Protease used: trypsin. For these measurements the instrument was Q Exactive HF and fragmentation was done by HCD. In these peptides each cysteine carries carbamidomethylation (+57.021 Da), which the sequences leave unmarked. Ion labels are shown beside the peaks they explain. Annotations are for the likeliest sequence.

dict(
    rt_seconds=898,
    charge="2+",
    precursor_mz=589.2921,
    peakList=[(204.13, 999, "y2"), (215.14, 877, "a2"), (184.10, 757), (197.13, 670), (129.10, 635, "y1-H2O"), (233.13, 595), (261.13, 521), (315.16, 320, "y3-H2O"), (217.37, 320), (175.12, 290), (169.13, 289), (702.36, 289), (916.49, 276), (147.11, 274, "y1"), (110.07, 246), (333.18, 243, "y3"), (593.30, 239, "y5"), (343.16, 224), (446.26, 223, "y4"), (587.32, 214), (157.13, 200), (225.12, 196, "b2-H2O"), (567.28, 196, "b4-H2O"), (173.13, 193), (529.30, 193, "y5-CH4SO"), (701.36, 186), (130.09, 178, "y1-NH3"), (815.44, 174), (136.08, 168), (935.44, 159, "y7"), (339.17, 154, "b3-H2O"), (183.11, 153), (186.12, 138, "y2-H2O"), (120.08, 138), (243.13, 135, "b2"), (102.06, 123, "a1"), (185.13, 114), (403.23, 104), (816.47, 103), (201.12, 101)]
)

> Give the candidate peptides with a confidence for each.
ELNK(+100.02)M(+15.99)LEGK (prob. 99%)